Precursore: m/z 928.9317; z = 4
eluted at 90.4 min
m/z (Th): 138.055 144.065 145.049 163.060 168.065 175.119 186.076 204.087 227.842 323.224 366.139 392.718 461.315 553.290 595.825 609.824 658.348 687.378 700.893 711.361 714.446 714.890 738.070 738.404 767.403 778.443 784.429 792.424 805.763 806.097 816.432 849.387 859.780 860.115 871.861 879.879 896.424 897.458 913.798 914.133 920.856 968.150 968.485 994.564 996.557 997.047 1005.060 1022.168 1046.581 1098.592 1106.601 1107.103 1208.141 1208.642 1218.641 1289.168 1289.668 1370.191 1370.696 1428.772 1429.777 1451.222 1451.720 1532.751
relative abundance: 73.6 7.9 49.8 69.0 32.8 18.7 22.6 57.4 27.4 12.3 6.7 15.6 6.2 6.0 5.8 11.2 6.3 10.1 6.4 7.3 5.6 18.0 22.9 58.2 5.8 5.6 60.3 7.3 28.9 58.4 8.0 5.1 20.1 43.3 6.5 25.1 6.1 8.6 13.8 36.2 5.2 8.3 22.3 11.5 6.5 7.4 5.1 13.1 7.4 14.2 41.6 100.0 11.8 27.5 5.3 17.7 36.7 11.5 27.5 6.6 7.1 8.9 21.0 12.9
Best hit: [TMTpro]-RPN[Glycan:HexNAc2Hex8]QSQPLPPSSLQR at M+1 (prob. 0.90)
Modified residues: a TMTpro tag on the N-terminus and an N-glycan of composition HexNAc2Hex8 on N3
Chemical formula: C144[13C]7H252N28[15N]2O76
Backbone bonds with an ion: 5 of 14
Protein: Nicastrin (NCSTN, Q92542)
Species: Homo sapiens
Measured neutral mass: 3711.698 Da (M+1 peak)
Annotated peaks: y1 = 175.12, y6 = 687.38, y7 = 784.43, y7++ = 392.72, y9 = 994.56, b1 = 461.32, y7-NH3 = 767.40, ox HexNAc fragment = 138.06, ox HexNAc fragment = 144.07, ox HexNAc-2H2O = 168.07, ox HexNAc-H2O = 186.08, ox HexNAc = 204.09, ox HexHexNAc = 366.14, Y1+++ = 738.07, Y2+++ = 805.76, Y3+++ = 859.78, Y4+++ = 913.80, Y0++ = 1005.06, Y1++ = 1106.60, Y2++ = 1208.14, Y3++ = 1289.17, Y4++ = 1370.19, Y5++ = 1451.22, Y1+++ 13C = 738.40, Y2+++ 13C = 806.10, Y3+++ 13C = 860.12, Y4+++ 13C = 914.13, Y1++ 13C = 1107.10, Y2++ 13C = 1208.64, Y3++ 13C = 1289.67, Y4++ 13C = 1370.70, Y5++ 13C = 1451.72

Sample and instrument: Sample species: Homo sapiens. The study identifies TBK1 phosphorylation targets linked to ALS/FTD by comparing isogenic induced pluripotent stem cell lines with different TBK1 genotypes, both as proliferating stem cells and as induced excitatory neurons. Samples were multiplexed with TMTpro 18-plex labels and analysed by phosphoproteomics normalised to protein abundance. The sample: method: TMTpro 18-plex, Orbitrap HCD MS2. Proteolytic enzyme: trypsin. Precursor fragmentation: HCD.